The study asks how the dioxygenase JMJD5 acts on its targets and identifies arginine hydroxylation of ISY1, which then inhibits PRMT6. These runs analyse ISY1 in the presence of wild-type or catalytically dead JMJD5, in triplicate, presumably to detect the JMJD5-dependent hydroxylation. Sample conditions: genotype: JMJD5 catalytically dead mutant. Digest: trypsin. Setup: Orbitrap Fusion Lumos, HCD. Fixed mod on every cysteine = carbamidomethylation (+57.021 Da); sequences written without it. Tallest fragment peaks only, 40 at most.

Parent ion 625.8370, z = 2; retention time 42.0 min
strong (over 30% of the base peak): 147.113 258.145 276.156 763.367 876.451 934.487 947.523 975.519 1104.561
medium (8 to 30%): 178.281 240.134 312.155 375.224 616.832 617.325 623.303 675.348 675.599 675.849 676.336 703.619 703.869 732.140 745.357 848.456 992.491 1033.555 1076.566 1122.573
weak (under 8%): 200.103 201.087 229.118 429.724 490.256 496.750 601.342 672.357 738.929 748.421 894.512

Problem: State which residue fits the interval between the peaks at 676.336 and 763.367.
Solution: The gap equals 87.031 and corresponds to serine (S), which has a residue mass of 87.032.

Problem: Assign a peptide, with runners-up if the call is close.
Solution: RWFWSIVEK
Probability: 0.99

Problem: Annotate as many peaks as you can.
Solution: 147.113 y1, 229.118 int. VE, 258.145 y2-H2O, 276.156 y2, 375.224 y3, 429.724 b6-H2O²⁺, 490.256 b3, 616.832 precursor-H2O²⁺, 617.325 precursor-NH3²⁺, 676.336 b4, 745.357 b5-H2O, 763.367 b5, 848.456 a6, 876.451 b6, 947.523 a7, 975.519 b7, 1076.566 a8, 1104.561 b8

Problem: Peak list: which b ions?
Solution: b3, b4, b5, b6, b7 and b8.

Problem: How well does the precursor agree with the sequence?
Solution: With a calculated m/z of 625.8377, the error comes to -1.1 ppm.

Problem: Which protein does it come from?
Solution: E3 ubiquitin-protein ligase UBR5 (UBR5, O95071, Homo sapiens), residues 2712 to 2720; the same sequence is also encoded elsewhere (other genes: 1).

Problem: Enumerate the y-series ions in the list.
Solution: y1, y2 and y3.